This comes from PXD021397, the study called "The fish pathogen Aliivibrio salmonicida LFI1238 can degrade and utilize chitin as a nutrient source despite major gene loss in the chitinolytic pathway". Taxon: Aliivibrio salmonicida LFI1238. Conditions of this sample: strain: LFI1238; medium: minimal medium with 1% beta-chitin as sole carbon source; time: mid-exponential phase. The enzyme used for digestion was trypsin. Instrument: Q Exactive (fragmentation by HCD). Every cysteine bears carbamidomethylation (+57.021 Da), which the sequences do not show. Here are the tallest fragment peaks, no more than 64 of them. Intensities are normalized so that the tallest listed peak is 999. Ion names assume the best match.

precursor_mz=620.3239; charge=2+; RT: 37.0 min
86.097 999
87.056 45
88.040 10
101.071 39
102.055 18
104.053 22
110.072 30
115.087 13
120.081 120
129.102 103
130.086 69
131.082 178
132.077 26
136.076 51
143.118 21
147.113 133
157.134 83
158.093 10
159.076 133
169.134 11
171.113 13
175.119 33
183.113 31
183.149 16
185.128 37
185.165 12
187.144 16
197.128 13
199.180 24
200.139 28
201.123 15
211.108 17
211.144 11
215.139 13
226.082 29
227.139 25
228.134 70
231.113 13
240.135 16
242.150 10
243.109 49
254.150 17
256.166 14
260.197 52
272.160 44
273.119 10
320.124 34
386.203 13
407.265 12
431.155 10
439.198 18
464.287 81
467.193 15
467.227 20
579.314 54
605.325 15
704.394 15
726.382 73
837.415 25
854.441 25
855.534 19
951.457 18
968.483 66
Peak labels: 86.097 [imm. L/I]; 87.056 [imm. N]; 88.040 [imm. D]; 101.071 [imm. Q]; 120.081 [imm. F]; 129.102 [y1-18]; 130.086 [y1-17]; 131.082 [a2]; 147.113 [y1]; 157.134 [internal-AI-28]; 159.076 [b2]; 185.128 [internal-AI]; 200.139 [internal-IN-28]; 228.134 [internal-IN]; 243.109 [internal-NQ]; 254.150 [b3-18]; 260.197 [y2]; 272.160 [b3]; 320.124 [internal-FDG]; 386.203 [b4]; 407.265 [y3]; 464.287 [y4]; 467.193 [internal-FDGF]; 579.314 [y5]; 726.382 [y6]; 837.415 [y7-17]; 854.441 [y7]; 951.457 [y8-17]; 968.483 [y8]
Rank 1: SAINQFDGFIK, 99%
Modified residues: none; Precursor mass error: +3.0 ppm; Explained intensity: 81%; Bond coverage: 9 of 10; Observed mass: 1238.633 Da